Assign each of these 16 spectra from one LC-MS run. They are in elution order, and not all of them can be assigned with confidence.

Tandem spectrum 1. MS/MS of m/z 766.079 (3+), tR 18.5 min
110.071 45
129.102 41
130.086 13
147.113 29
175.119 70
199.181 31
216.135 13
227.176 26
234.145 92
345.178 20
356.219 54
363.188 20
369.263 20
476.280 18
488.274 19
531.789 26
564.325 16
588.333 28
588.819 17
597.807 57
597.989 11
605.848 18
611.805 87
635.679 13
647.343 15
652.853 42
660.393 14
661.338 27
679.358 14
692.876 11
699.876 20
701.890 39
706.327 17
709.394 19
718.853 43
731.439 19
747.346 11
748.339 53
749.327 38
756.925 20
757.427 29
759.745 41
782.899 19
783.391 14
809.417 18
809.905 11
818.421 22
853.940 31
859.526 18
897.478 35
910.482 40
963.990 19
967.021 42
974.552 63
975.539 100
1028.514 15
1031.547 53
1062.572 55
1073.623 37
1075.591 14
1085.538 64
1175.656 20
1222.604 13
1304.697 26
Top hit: VLRPSQSEMGHVDKAALLESK isolated at M+1
Confidence in the match: near certain
Calculated mass: 2294.2053 Da
Explained intensity: 59%
Cleavages seen: 14 of 20
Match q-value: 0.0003
Order taken from the database: V1-R3, P4-E8
Matched peaks: 110.071 (H immonium), 129.102 (y1-H2O), 130.086 (y1-NH3), 147.113 (y1), 199.181 (LL-CO internal), 216.135 (y2-H2O), 227.176 (LL internal), 234.145 (y2), 345.178 (y3-H2O), 356.219 (LLE internal), 363.188 (y3), 369.263 (b3), 605.848 (y11^2), 611.805 (b11^2), 660.393 (y6), 661.338 (b12^2), 699.876 (y13^2), 718.853 (b13^2), 731.439 (y7), 759.745 (parent-H2O^3), 782.899 (b14^2), 809.417 (b15-H2O^2), 809.905 (b15-NH3^2), 818.421 (b15^2), 853.940 (b16^2), 859.526 (y8), 897.478 (b8), 910.482 (b17^2), 963.990 (y18^2), 967.021 (b18^2), 974.552 (y9), 1028.514 (b9), 1031.547 (b19^2), 1073.623 (y10), 1085.538 (b10), 1222.604 (b11)

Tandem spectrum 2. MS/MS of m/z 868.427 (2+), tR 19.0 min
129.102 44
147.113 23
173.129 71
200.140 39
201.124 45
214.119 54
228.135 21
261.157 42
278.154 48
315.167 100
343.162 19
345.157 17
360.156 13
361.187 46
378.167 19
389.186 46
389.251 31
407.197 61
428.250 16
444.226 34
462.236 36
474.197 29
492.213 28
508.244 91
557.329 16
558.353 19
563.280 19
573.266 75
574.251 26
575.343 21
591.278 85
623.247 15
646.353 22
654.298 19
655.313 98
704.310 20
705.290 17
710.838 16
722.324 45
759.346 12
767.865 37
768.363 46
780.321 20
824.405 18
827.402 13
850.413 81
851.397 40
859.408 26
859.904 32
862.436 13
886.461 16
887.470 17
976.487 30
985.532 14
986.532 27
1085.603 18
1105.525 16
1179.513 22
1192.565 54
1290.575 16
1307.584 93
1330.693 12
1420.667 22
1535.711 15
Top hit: SLNIDSENSEAWKNK isolated at M+1
Confidence in the match: near certain
Calculated mass: 1733.8220 Da
Explained intensity: 40%
Cleavages seen: 11 of 14
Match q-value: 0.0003
Order taken from the database: S9-W12
Matched peaks: 129.102 (y1-H2O), 147.113 (y1), 173.129 (a2), 201.124 (b2), 261.157 (y2), 315.167 (b3), 343.162 (NID internal), 389.251 (y3), 428.250 (b4), 474.197 (SEAW internal), 654.298 (y11^2), 710.838 (y12^2), 759.346 (b7), 767.865 (y13^2), 768.363 (y13^2+i), 824.405 (y14^2), 859.408 (parent-NH3^2), 859.904 (parent-NH3^2+i), 862.436 (y7), 976.487 (y8), 1105.525 (y9), 1192.565 (y10), 1290.575 (y11-NH3), 1307.584 (y11), 1420.667 (y12)

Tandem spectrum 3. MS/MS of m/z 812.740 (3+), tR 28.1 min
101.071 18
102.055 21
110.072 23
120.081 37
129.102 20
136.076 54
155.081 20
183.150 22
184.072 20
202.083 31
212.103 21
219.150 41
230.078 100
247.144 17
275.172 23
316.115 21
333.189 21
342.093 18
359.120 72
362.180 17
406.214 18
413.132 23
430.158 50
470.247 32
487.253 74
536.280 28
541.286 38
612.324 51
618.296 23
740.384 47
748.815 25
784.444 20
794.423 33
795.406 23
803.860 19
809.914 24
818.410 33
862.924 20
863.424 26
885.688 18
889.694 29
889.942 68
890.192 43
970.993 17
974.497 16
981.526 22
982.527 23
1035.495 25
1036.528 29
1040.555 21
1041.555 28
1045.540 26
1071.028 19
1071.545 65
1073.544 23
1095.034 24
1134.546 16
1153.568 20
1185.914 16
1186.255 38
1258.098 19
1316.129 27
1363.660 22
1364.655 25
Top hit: VFDTTLRDGEQTPGVSLMPDQK isolated at M+2
Confidence in the match: very likely
Calculated mass: 2433.1846 Da
Explained intensity: 28%
Cleavages seen: 8 of 21
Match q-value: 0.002
Order taken from the database: V1-F2, D3-E10, Q11-T12, G14-V15, S16-L17, P19-D20, Q21-K22
Matched peaks: 101.071 (Q immonium), 102.055 (E immonium), 120.081 (F immonium), 129.102 (y1-H2O), 219.150 (a2), 247.144 (b2), 275.172 (y2), 430.158 (DGEQ internal), 487.253 (y4), 536.280 (y10^2), 618.296 (y5), 818.410 (y7), 974.497 (y9), 1071.545 (y10), 1134.546 (b10), 1363.660 (b12), 1364.655 (b12+i)

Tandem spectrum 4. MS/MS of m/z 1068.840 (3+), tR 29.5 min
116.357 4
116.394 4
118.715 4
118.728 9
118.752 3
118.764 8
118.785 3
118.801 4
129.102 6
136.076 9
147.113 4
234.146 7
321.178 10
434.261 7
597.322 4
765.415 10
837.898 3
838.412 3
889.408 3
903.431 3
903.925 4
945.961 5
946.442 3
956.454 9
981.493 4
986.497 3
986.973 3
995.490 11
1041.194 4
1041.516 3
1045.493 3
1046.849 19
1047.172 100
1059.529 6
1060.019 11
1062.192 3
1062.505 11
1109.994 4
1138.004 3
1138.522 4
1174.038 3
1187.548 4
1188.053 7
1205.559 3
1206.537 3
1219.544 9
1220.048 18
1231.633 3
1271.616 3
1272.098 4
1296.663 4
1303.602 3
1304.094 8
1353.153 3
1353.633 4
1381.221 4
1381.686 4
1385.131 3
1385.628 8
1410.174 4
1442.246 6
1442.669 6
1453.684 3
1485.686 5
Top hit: WAEAM[Oxidation]REISGRLEEMPGEEGYPAYLSSK isolated at M+2
Confidence in the match: toss-up
Other possibilities: W[Oxidation]AEAMREISGRLEEMPGEEGYPAYLSSK isolated at M+2 (long shot); WAEAMREISGRLEEM[Oxidation]PGEEGYPAYLSSK isolated at M+2 (long shot)
Localization is not certain.
Matched peaks (top candidate): 129.102 (y1-H2O), 136.076 (Y immonium), 147.113 (y1), 234.146 (y2), 321.178 (y3), 434.261 (y4), 597.322 (y5), 765.415 (y7), 837.898 (b14^2), 903.431 (b15^2), 903.925 (b15^2+i), 1062.505 (parent-NH3^3), 1138.004 (b20^2), 1219.544 (b21^2), 1220.048 (b21^2+i), 1303.602 (b11), 1385.131 (b24^2), 1385.628 (b24^2+i)

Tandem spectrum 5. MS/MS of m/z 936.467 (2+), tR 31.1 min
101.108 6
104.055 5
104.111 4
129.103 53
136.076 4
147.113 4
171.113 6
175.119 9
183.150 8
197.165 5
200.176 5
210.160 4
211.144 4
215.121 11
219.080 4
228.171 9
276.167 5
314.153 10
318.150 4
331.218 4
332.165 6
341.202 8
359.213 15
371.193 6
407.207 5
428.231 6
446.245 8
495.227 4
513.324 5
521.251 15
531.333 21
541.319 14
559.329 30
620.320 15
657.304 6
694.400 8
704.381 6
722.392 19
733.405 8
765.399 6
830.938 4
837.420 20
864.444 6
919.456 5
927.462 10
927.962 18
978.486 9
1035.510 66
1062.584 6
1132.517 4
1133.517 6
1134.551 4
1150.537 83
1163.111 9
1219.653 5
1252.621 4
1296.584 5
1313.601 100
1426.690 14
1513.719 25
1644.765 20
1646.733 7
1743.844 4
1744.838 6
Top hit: KVMSIYN[Deamidated]GNMIVNMTR
Confidence in the match: near certain
Calculated mass: 1870.9103 Da
Explained intensity: 81%
Cleavages seen: 14 of 15
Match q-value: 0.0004
Order taken from the database: K1-V2
Matched peaks: 101.108 (a1), 104.055 (M immonium), 136.076 (Y immonium), 175.119 (y1), 200.176 (a2), 210.160 (b2-H2O), 211.144 (b2-NH3), 219.080 (MS internal), 228.171 (b2), 276.167 (y2), 314.153 (MSI-H2O internal), 318.150 (VMS internal), 331.218 (a3), 332.165 (MSI internal), 341.202 (b3-H2O), 359.213 (b3), 407.207 (y3), 428.231 (b4-H2O), 446.245 (b4), 495.227 (MSIY internal), 521.251 (y4), 531.333 (a5), 541.319 (b5-H2O), 559.329 (b5), 620.320 (y5), 657.304 (y11^2), 694.400 (a6), 704.381 (b6-H2O), 722.392 (b6), 733.405 (y6), 837.420 (b7), 864.444 (y7), 927.462 (parent-H2O^2), 927.962 (parent-H2O^2+i), 978.486 (y8), 1035.510 (y9), 1132.517 (y10-H2O), 1133.517 (y10-NH3), 1150.537 (y10), 1252.621 (b11), 1296.584 (y11-NH3), 1313.601 (y11), 1426.690 (y12), 1513.719 (y13), 1644.765 (y14)

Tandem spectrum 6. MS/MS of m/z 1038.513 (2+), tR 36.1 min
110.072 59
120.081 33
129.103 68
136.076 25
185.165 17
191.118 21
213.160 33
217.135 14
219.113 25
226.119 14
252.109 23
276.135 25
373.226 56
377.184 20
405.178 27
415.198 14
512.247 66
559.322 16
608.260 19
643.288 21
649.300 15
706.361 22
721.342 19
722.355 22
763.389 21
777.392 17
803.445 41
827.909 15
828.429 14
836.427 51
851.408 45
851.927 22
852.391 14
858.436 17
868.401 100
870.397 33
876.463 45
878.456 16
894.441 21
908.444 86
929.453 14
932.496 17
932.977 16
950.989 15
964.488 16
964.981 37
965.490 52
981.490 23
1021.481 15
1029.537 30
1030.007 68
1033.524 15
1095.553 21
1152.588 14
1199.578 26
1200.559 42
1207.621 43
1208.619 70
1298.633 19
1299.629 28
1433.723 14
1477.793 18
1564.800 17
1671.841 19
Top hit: AFGEPFKVSMLPQ[Deamidated]MHNLE
Confidence in the match: very likely
Other possibilities: AFGEPFKVSMLPQMHNLE isolated at M+1 (long shot)
A deamidated peptide is hard to tell from a heavier isotope of the unmodified one.
Calculated mass: 2074.9856 Da
Explained intensity: 52%
Cleavages seen: 12 of 17
Order taken from the database: A1-F2, P5-F6, S9-L11, P12-Q13
Matched peaks (top candidate): 110.072 (H immonium), 120.081 (F immonium), 191.118 (a2), 219.113 (b2), 252.109 (HN internal), 276.135 (b3), 373.226 (PFK internal), 377.184 (a4), 405.178 (b4), 512.247 (y4), 559.322 (PFKVS internal), 643.288 (y5), 649.300 (b6), 777.392 (b7), 827.909 (y14-NH3^2), 836.427 (y14^2), 851.408 (b15^2), 876.463 (b8), 908.444 (b16^2), 929.453 (y16^2), 964.981 (b17^2), 965.490 (b17^2+i), 1030.007 (parent-NH3^2), 1200.559 (y10), 1207.621 (b11), 1299.629 (y11), 1433.723 (b13), 1671.841 (y14)

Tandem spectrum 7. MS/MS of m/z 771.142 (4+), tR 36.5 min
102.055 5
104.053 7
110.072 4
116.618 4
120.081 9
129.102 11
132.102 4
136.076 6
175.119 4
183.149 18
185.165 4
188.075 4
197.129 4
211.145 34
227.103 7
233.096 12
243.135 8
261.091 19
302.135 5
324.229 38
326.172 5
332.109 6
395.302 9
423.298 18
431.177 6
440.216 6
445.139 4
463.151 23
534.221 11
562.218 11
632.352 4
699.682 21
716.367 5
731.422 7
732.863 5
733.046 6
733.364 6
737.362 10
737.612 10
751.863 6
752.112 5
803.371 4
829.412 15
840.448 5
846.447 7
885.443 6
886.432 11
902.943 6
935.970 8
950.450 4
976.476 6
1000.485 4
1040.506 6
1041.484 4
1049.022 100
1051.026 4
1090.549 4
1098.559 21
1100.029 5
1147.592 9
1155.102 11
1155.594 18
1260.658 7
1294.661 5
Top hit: MESDVPLIVPEVNPEHFGMLDVQKSNR isolated at M+1
Confidence in the match: near certain
Calculated mass: 3079.5107 Da
Explained intensity: 78%
Cleavages seen: 17 of 26
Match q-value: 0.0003
Order taken from the database: M1-E2, S3-D4, P6-L7, P14-E15, G18-L20, Q23-N26
Matched peaks: 102.055 (E immonium), 104.053 (M immonium), 110.072 (H immonium), 120.081 (F immonium), 175.119 (y1), 183.149 (PL-CO internal), 197.129 (VP internal), 211.145 (PL internal), 227.103 (PE internal), 233.096 (a2), 261.091 (b2), 302.135 (SDV internal), 324.229 (PLI internal), 326.172 (VPE internal), 332.109 (ESD internal), 423.298 (VPLI internal), 431.177 (ESDV internal), 440.216 (PEVN internal), 445.139 (b4-H2O), 463.151 (b4), 534.221 (a5), 562.218 (b5), 632.352 (y5), 699.682 (y18^3), 716.367 (y12^2), 731.422 (y6), 829.412 (y14^2), 840.448 (y22^3), 846.447 (y7), 885.443 (b8), 886.432 (y15^2), 935.970 (y16^2), 1000.485 (y17^2), 1040.506 (y18-NH3^2), 1049.022 (y18^2), 1098.559 (y19^2), 1147.592 (y10), 1155.102 (y20^2), 1155.594 (y20^2+i), 1294.661 (y11)

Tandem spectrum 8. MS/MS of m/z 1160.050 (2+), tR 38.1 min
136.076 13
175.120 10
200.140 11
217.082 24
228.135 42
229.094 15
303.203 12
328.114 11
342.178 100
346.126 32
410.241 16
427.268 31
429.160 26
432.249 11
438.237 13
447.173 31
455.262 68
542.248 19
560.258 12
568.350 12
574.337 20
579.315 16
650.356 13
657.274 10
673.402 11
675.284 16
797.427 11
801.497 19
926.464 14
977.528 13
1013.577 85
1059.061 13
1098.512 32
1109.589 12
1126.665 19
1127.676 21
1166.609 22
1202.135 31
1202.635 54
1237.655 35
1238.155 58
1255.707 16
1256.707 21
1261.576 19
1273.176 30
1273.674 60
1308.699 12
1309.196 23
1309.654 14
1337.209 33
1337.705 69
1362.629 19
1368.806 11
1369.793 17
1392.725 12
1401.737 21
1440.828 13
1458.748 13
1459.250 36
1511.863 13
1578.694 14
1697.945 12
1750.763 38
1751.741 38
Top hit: INNLIGDSETYGDEFAFEGVK isolated at M+1
Confidence in the match: near certain
Calculated mass: 2317.0750 Da
Explained intensity: 31%
Cleavages seen: 14 of 20
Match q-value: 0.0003
Order taken from the database: I1-N2, G6-D7, S8-E9, G12-D13, G19-K21
Matched peaks: 136.076 (Y immonium), 200.140 (a2), 228.135 (b2), 303.203 (y3), 342.178 (b3), 427.268 (a4), 432.249 (y4), 438.237 (b4-NH3), 455.262 (b4), 568.350 (b5), 579.315 (y5), 650.356 (y6), 797.427 (y7), 926.464 (y8), 1098.512 (y10), 1261.576 (y11), 1362.629 (y12), 1578.694 (y14), 1750.763 (y16)

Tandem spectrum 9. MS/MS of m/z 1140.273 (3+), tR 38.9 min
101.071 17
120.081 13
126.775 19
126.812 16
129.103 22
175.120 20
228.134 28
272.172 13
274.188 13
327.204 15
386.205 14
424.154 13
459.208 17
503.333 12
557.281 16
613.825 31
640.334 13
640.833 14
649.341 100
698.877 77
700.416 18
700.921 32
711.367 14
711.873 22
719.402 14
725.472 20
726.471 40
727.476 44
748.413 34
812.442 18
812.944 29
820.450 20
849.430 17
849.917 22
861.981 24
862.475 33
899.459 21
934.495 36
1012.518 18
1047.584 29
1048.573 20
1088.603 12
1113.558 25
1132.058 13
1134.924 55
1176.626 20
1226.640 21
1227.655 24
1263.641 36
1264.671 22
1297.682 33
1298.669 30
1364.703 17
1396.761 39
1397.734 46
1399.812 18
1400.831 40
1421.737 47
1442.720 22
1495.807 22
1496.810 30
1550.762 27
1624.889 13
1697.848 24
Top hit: TLDEIQNDVTKETPASFEPTIDYVVVKIPR isolated at M+1
Confidence in the match: toss-up
Matched peaks: 101.071 (Q immonium), 120.081 (F immonium), 175.120 (y1), 272.172 (y2), 459.208 (b4), 700.416 (y12^2), 700.921 (y12^2+i), 1399.812 (y12)

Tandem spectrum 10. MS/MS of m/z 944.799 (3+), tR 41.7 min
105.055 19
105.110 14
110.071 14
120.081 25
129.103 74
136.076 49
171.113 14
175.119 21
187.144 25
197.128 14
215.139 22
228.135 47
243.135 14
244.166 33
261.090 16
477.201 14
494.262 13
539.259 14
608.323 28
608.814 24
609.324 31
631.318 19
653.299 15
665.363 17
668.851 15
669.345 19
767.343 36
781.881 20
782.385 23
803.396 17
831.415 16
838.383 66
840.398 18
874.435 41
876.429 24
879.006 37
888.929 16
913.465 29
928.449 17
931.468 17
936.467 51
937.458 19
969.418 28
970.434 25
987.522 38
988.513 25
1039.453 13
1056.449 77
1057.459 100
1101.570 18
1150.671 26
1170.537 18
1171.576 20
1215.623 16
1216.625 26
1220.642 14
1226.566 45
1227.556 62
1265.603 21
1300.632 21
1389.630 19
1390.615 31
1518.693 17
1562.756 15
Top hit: MEVKDTVAILDVGAYGISMANNYNSR isolated at M+1
Confidence in the match: near certain
Calculated mass: 2830.3630 Da
Explained intensity: 43%
Cleavages seen: 14 of 25
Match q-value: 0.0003
Order taken from the database: M1-E2, V3-V7, L10-D11, V12-A14, G16-I17, Y23-S25
Matched peaks: 136.076 (Y immonium), 175.119 (y1), 228.135 (VGA internal), 261.090 (b2), 494.262 (b9^2), 539.259 (y4), 608.323 (b11^2), 653.299 (y5), 767.343 (y6), 803.396 (b7), 838.383 (y7), 874.435 (b8), 969.418 (y8), 987.522 (b9), 988.513 (b19-H2O^2), 1056.449 (y9), 1057.459 (y9+i), 1215.623 (b11), 1216.625 (b11+i), 1226.566 (y11), 1389.630 (y12)

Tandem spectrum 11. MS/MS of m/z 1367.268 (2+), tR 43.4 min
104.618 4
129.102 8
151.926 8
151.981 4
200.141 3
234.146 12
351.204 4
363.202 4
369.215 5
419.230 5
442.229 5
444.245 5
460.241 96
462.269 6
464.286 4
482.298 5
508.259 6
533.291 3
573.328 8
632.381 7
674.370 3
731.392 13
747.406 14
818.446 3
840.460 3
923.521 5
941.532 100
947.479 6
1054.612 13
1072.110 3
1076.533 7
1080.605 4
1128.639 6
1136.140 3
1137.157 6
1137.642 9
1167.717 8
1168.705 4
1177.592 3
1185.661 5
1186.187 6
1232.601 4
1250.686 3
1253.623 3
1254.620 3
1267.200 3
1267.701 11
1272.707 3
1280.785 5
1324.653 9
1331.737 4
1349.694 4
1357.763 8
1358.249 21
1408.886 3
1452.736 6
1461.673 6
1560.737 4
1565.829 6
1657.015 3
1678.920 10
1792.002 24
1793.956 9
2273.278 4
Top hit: AKYVGLDAEETFKLLIPLGTIPESK isolated at M+1
Confidence in the match: near certain
Calculated mass: 2731.5048 Da
Explained intensity: 82%
Cleavages seen: 20 of 24
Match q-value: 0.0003
Order taken from the database: A1-K2, G5-L6, P17-L18, S24-K25
Matched peaks: 129.102 (y1-H2O), 200.141 (b2), 234.146 (y2), 363.202 (b3), 369.215 (PLGT internal), 442.229 (y4-H2O), 460.241 (y4), 462.269 (b4), 482.298 (PLGTI internal), 573.328 (y5), 632.381 (b6), 674.370 (y6), 731.392 (y7), 747.406 (b7), 818.446 (b8), 923.521 (y9-H2O), 941.532 (y9), 947.479 (b9), 1054.612 (y10), 1072.110 (b20-NH3^2), 1076.533 (b10), 1080.605 (b20^2), 1128.639 (b21-NH3^2), 1136.140 (y21^2), 1137.157 (b21^2), 1167.717 (y11), 1177.592 (b11), 1185.661 (b22^2), 1267.200 (y23^2), 1267.701 (y23^2+i), 1280.785 (y12), 1324.653 (b12), 1357.763 (parent-H2O^2), 1358.249 (parent-NH3^2), 1408.886 (y13), 1452.736 (b13), 1565.829 (b14), 1657.015 (y15), 1678.920 (b15), 1792.002 (b16), 2273.278 (b21)

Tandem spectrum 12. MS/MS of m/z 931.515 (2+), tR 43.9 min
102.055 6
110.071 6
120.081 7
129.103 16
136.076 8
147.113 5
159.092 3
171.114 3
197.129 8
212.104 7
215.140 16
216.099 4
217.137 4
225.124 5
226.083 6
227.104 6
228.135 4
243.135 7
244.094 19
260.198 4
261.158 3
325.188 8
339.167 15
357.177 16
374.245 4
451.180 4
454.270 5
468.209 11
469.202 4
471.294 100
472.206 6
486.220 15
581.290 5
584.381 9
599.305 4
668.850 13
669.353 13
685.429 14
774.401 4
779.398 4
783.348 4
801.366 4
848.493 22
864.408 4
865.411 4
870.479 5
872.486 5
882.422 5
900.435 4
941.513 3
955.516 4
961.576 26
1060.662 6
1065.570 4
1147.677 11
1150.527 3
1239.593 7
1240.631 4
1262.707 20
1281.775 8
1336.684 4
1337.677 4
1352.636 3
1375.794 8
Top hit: EINELDSVLYTIPNLK isolated at M+1
Confidence in the match: very likely
Calculated mass: 1859.9880 Da
Explained intensity: 74%
Cleavages seen: 14 of 15
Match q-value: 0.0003
Order taken from the database: E1-I2
Matched peaks: 102.055 (a1), 129.103 (y1-H2O), 136.076 (Y immonium), 147.113 (y1), 212.104 (PN internal), 215.140 (a2), 216.099 (NE-CO internal), 225.124 (b2-H2O), 226.083 (NE-H2O internal), 228.135 (IN internal), 243.135 (b2), 244.094 (NE internal), 260.198 (y2), 325.188 (IPN internal), 339.167 (b3-H2O), 357.177 (b3), 374.245 (y3), 454.270 (y4-NH3), 468.209 (b4-H2O), 471.294 (y4), 472.206 (NELD internal), 486.220 (b4), 581.290 (b5-H2O), 584.381 (y5), 599.305 (b5), 685.429 (y6), 783.348 (b7-H2O), 801.366 (b7), 848.493 (y7), 882.422 (b8-H2O), 900.435 (b8), 961.576 (y8), 1147.677 (y10), 1262.707 (y11), 1375.794 (y12)

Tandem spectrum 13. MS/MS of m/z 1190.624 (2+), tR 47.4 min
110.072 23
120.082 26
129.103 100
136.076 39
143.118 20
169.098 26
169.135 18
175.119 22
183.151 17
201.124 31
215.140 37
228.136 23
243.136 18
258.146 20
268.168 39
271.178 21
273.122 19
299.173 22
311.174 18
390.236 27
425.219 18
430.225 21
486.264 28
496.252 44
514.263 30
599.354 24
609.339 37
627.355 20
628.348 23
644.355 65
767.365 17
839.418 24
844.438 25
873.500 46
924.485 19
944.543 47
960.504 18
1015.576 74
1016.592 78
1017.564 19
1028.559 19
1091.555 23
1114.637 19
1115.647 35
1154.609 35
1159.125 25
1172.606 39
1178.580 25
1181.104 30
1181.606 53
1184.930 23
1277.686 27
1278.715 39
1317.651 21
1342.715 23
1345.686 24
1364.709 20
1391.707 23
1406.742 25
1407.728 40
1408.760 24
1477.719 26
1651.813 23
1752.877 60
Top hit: GAGLGSAITDEEYVAAGAEILATAK isolated at M+2
Confidence in the match: very likely
Calculated mass: 2377.2013 Da
Explained intensity: 44%
Cleavages seen: 10 of 24
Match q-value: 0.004
Order taken from the database: G1-L4, G5-A7, T9-E11, G17-L21, A22-K25
Matched peaks: 129.103 (y1-H2O), 136.076 (Y immonium), 201.124 (y2-NH3), 228.136 (GLG internal), 258.146 (LGS internal), 271.178 (a4), 299.173 (b4), 390.236 (y4), 425.219 (b6-H2O), 486.264 (a7), 496.252 (b7-H2O), 514.263 (b7), 599.354 (a8), 609.339 (b8-H2O), 627.355 (b8), 873.500 (y9), 924.485 (y18-NH3^2), 944.543 (y10), 1015.576 (y11), 1114.637 (y12), 1115.647 (y12+i), 1181.104 (parent-NH3^2), 1181.606 (parent-NH3^2+i), 1277.686 (y13), 1406.742 (y14)

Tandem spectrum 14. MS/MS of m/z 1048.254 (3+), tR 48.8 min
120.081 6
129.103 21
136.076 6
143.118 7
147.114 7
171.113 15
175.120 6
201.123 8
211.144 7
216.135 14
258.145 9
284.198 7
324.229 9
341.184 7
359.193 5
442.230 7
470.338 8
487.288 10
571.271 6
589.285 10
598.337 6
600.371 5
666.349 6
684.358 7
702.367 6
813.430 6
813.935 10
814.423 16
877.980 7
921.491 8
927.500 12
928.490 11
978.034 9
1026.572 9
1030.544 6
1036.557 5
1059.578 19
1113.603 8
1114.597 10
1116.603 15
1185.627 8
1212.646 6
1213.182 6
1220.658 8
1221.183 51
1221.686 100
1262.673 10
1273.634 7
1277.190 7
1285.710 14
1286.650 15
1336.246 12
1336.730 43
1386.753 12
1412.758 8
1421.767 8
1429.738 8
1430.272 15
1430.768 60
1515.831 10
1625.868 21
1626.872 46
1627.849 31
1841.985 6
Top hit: IGISTTEPIIYLSKPVGSTASVISELYFR isolated at M+1
Confidence in the match: very likely
Calculated mass: 3140.7009 Da
Explained intensity: 25%
Cleavages seen: 11 of 28
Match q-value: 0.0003
Order taken from the database: I1-G2, S4-E7, P8-K14, P15-V16, G17-A20, S24-E25, L26-F28
Matched peaks: 120.081 (F immonium), 136.076 (Y immonium), 143.118 (a2), 171.113 (b2), 175.120 (y1), 284.198 (b3), 598.337 (y4), 684.358 (b7-H2O), 702.367 (b7), 813.430 (y15^2), 813.935 (y15^2+i), 814.423 (y6), 927.500 (y7), 1026.572 (y8), 1113.603 (y9), 1114.597 (y9+i), 1220.658 (y22^2), 1429.738 (y13), 1625.868 (y15), 1626.872 (y15+i)

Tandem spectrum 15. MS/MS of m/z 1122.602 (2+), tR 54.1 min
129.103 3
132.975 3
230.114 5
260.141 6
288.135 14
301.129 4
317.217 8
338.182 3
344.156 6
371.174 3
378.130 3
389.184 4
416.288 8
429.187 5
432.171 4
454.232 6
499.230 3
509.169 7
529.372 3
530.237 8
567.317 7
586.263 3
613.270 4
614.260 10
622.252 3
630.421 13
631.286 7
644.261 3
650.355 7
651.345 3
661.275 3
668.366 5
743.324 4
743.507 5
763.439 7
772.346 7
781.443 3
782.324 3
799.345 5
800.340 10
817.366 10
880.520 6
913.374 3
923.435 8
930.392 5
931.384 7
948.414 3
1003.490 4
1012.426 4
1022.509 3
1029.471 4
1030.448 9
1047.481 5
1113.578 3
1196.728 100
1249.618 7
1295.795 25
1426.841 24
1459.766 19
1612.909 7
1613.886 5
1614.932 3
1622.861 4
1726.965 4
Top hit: TWTQNWMVPENLITIVGLK isolated at M+1
Confidence in the match: near certain
Calculated mass: 2242.1820 Da
Explained intensity: 72%
Cleavages seen: 12 of 18
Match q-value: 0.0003
Order taken from the database: T1-W2, P9-L12, G17-K19
Matched peaks: 129.103 (y1-H2O), 230.114 (TQ internal), 260.141 (a2), 288.135 (b2), 301.129 (NW internal), 317.217 (y3), 344.156 (TQN internal), 371.174 (b3-H2O), 389.184 (b3), 416.288 (y4), 429.187 (QNW internal), 432.171 (NWM internal), 454.232 (PENL internal), 499.230 (b4-H2O), 529.372 (y5), 530.237 (WTQN internal), 567.317 (PENLI internal), 613.270 (b5-H2O), 614.260 (b5-NH3), 630.421 (y6), 631.286 (b5), 668.366 (PENLIT internal), 743.507 (y7), 800.340 (b6-NH3), 817.366 (b6), 930.392 (b7-H2O), 931.384 (b7-NH3), 948.414 (b7), 1029.471 (b8-H2O), 1030.448 (b8-NH3), 1047.481 (b8), 1196.728 (y11), 1295.795 (y12), 1426.841 (y13), 1612.909 (y14), 1726.965 (y15)

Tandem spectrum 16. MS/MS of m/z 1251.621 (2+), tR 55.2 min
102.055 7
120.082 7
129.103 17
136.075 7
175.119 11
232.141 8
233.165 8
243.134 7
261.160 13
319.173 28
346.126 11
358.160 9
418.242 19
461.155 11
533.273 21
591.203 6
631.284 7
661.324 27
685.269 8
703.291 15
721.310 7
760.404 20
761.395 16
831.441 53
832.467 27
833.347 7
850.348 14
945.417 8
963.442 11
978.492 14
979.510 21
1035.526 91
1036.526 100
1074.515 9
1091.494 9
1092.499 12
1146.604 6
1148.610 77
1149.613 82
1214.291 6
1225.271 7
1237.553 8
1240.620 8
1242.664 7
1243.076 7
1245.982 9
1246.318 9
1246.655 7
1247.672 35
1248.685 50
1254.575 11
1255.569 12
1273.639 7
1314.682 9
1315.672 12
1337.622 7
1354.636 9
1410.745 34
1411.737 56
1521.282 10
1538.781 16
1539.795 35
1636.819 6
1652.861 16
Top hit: LFTEDDELQYVLGFAVQDVSGR isolated at M+1
Confidence in the match: toss-up
Other possibilities: IFTEDDELQYVLGFAVQDVSGR isolated at M+1 (toss-up)
The sequence fits with Ile and with Leu.
Matched peaks (top candidate): 102.055 (E immonium), 120.082 (F immonium), 136.075 (Y immonium), 175.119 (y1), 232.141 (y2), 233.165 (a2), 243.134 (EL internal), 261.160 (b2), 319.173 (y3), 346.126 (TED internal), 358.160 (DEL internal), 418.242 (y4), 461.155 (TEDD internal), 533.273 (y5), 661.324 (y6), 703.291 (b6-H2O), 721.310 (b6), 760.404 (y7), 761.395 (y14-NH3^2), 831.441 (y8), 850.348 (b7), 945.417 (b8-H2O), 963.442 (b8), 978.492 (y9), 1035.526 (y10), 1036.526 (y10+i), 1091.494 (b9), 1092.499 (b9+i), 1148.610 (y11), 1149.613 (y11+i), 1247.672 (y12), 1248.685 (y12+i), 1254.575 (b10), 1255.569 (b10+i), 1410.745 (y13), 1411.737 (y13+i), 1538.781 (y14), 1539.795 (y14+i)

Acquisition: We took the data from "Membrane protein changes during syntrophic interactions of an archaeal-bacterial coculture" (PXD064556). Species listed for the study: Nitratidesulfovibrio vulgaris str. Hildenborough and Methanococcus maripaludis S2. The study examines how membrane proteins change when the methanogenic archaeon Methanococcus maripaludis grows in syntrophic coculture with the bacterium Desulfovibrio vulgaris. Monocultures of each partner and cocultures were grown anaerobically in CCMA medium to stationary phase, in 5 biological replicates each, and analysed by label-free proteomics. The sample: treatment: monoculture; material: whole cells; medium: CCMA medium, anaerobic, 37 °C; time: stationary phase. Proteins were proteolysed with trypsin. Spectra were recorded on Orbitrap Exploris 480 using HCD fragmentation.